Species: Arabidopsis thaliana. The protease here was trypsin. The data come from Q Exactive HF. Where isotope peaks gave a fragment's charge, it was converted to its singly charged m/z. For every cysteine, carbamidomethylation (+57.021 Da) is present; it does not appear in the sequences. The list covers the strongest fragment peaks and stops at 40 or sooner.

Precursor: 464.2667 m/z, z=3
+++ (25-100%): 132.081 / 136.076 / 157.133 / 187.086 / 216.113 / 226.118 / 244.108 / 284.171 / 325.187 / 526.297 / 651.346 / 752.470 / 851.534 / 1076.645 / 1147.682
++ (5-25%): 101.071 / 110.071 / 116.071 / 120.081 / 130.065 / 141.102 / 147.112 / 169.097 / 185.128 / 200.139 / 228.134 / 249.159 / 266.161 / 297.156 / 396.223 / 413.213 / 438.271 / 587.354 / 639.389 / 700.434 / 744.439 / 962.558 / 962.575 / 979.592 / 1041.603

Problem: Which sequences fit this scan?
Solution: GWAPQVLILEHK, probability 99%

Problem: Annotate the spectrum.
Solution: y1 +K at 147.112, y2 +H at 284.171, y3 +E at 413.213, y4 +L at 526.297, y6 +LI at 752.470, y7 +V at 851.534, y8 +Q at 979.592, y9 +P at 1076.645, y10 +A at 1147.682, b2 +GW at 244.108, y2-18 at 266.161, a2 at 216.113, int. AP-28 at 141.102, int. AP at 169.097, int. QV-28 at 200.139, int. PQ at 226.118, int. QV at 228.134, int. APQ at 297.156, int. PQV at 325.187, int. APQV at 396.223, int. PQVL at 438.271, immonium Q at 101.071, immonium H at 110.071